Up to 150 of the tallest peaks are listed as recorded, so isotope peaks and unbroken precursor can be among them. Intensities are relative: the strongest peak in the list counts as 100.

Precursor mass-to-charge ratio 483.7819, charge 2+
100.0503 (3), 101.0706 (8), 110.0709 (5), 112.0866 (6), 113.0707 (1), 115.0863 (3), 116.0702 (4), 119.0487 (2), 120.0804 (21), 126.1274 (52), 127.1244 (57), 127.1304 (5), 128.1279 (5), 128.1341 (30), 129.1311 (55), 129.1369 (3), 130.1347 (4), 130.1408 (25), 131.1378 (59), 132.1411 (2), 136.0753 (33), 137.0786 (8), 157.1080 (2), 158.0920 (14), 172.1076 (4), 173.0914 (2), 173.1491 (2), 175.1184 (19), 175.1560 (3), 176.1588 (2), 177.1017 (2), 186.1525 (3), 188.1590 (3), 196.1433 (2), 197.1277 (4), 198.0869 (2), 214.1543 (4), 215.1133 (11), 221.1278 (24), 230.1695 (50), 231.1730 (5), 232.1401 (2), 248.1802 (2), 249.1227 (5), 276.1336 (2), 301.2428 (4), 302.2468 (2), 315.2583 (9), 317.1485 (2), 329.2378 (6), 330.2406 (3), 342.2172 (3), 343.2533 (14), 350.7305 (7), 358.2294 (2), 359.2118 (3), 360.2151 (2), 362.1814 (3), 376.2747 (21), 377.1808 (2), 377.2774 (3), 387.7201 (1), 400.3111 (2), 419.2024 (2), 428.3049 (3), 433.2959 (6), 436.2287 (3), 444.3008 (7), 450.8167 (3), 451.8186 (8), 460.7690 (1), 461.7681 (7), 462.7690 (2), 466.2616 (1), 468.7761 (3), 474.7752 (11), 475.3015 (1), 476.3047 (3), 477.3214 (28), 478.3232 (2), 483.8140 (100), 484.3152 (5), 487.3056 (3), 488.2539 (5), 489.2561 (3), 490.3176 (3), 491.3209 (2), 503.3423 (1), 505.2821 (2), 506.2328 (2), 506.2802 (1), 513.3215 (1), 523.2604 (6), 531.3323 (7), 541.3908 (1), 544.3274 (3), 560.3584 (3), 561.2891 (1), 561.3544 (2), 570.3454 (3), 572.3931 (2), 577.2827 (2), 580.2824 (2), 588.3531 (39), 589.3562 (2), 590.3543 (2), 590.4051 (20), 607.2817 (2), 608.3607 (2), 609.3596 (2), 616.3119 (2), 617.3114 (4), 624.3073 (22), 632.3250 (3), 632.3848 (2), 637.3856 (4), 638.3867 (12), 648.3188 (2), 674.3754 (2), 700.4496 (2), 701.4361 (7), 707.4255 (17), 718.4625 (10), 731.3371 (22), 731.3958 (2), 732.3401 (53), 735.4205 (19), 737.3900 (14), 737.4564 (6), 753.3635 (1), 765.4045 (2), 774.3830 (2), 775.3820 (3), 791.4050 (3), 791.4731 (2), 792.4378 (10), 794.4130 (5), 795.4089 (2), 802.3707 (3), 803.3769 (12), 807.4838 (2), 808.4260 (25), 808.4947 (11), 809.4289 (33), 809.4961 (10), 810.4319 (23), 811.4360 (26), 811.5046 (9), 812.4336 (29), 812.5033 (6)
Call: (tmt)-LTSGFGR (very high, 99%)
Molecular formula: C40[13C]4H72N11[15N]O12 | Calculated mass: 965.5497 Da | Share of listed intensity explained: 44% | Bonds covered: 6 of 6 | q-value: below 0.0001 | Protein match: Sushi domain-containing protein (LOC102899273, A0ABI7W8L8) | Position in protein: 246-252
Fragment annotation:
imm. R-NH3: 112.0866
imm. F: 120.0804
reporter ion: 126.1274
reporter ion: 127.1244
reporter ion: 127.1304
reporter ion: 128.1279
reporter ion: 128.1341
reporter ion: 129.1311
reporter ion: 129.1369
reporter ion: 130.1347
reporter ion: 130.1408
reporter ion: 131.1378
reporter ion isotope: 132.1411
y1-H2O: 157.1080
y1-NH3: 158.0920
y1: 175.1184
y2-NH3: 215.1133
tag ion: 230.1695
tag ion isotope: 231.1730
y2: 232.1401
a1: 315.2583
b1: 343.2533
y3-NH3: 362.1814
y4-NH3: 419.2024
y4: 436.2287
b2: 444.3008
precursor-H2O++: 474.7752
a3: 503.3423
y5-NH3: 506.2328
b3-H2O: 513.3215
y5: 523.2604
b3: 531.3323
a4: 560.3584
b4-H2O: 570.3454
b4: 588.3531
b4 isotope: 589.3562
y6-NH3: 607.2817
y6: 624.3073
a5: 707.4255
b5: 735.4205
b6: 792.4378

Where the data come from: Origin (species): Felis catus. The sample: material: kidney cortex. Proteins were digested with trypsin. Analysis was carried out on Orbitrap Fusion Lumos.